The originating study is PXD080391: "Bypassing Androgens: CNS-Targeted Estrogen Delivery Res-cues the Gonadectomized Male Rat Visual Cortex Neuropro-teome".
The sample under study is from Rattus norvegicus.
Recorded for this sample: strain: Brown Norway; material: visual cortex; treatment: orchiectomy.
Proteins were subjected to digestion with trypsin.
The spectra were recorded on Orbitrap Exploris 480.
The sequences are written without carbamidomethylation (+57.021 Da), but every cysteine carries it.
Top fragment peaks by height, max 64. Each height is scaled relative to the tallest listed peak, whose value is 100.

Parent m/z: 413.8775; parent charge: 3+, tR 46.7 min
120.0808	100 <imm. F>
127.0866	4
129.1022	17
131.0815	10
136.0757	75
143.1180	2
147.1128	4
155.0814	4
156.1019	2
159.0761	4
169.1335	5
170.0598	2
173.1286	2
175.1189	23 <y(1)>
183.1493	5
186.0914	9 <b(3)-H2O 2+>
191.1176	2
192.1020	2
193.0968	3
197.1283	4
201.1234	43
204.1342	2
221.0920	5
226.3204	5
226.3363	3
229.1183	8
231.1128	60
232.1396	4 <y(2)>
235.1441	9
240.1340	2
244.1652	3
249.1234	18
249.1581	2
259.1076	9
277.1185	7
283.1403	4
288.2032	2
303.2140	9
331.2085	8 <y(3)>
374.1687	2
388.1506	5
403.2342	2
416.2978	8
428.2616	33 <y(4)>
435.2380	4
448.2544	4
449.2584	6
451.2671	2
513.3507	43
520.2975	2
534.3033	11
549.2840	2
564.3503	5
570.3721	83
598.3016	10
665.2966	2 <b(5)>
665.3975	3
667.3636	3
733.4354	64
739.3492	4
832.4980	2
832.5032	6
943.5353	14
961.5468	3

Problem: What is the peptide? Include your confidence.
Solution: MEKEFFPVGR
Probability correct: 0.99
Runners-up: none close

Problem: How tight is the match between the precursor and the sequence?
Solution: The m/z should be 413.8779 in theory, so the error is -0.9 ppm.

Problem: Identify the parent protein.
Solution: Crystallin zeta like 1 (Cryzl1, Q5XI39), residues 55 to 64 (shared; other genes: 2).

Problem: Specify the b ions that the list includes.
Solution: b5.

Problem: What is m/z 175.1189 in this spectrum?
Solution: The ion y(1) gives the peak at m/z 175.1189; it corresponds to the last residue (R), charge 1+.